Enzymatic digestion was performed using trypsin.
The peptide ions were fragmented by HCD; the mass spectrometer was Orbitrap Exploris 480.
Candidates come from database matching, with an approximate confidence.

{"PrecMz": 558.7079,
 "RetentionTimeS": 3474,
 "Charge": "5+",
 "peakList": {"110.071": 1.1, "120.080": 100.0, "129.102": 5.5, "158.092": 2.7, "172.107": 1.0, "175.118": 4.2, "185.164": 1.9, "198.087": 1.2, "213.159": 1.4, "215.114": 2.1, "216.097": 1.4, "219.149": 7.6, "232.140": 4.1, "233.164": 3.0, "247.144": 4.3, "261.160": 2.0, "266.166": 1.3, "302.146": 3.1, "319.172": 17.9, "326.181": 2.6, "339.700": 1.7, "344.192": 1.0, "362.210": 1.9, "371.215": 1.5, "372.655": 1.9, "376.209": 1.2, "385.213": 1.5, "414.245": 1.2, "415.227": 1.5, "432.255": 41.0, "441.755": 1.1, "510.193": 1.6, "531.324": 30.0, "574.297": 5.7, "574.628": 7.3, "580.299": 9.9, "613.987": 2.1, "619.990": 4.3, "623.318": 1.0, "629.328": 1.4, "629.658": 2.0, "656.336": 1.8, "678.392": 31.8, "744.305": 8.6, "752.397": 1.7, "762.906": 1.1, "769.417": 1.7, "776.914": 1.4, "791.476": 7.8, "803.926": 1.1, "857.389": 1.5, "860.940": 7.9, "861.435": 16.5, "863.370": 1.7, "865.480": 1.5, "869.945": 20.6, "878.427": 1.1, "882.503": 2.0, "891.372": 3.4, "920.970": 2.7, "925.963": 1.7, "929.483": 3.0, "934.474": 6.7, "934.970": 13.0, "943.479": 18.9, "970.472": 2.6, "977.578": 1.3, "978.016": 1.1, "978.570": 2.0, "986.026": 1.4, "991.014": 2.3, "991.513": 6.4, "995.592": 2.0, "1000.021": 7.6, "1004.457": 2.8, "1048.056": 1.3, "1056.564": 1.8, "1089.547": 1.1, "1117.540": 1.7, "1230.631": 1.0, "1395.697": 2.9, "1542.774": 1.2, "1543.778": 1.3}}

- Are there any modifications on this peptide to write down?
  None to report.

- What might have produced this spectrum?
  QSKPNTILLPHHADADFLLFVLSGR, probability 0.99

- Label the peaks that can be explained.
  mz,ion
110.071,imm. H
120.080,imm. F
158.092,y1-NH3+
175.118,y1+
185.164,int(VL-CO)
198.087,b2-H2O+
213.159,int(VL)
215.114,y2-NH3+
216.097,b2+
219.149,int(FV-CO)
232.140,y2+
233.164,int(FL-CO)
247.144,int(FV)
261.160,int(FL)
266.166,y5++
302.146,y3-NH3+
319.172,y3+
326.181,b3-H2O+
339.700,y6++
344.192,b3+
376.209,b7-H2O++
385.213,b7++
414.245,y4-H2O+
415.227,y4-NH3+
432.255,y4+
441.755,b8++
531.324,y5+
580.299,b16+++
629.328,b17+++
629.658,b17+++ isotope
656.336,b6+
678.392,y6+
752.397,b7-NH3+
769.417,b7+
776.914,b14++
791.476,y7+
803.926,b15-NH3++
860.940,b16-H2O++
861.435,b16-NH3++
865.480,b8-NH3+
869.945,b16++
882.503,b8+
934.474,b17-H2O++
934.970,b17-NH3++
943.479,b17++
977.578,b9-H2O+
991.014,b18-H2O++
991.513,b18-NH3++
995.592,b9+
1000.021,b18++
1048.056,b19-NH3++
1056.564,b19++
1543.778,y14-NH3+

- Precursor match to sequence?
  Theoretical m/z = 558.7078, thus error = +0.2 ppm.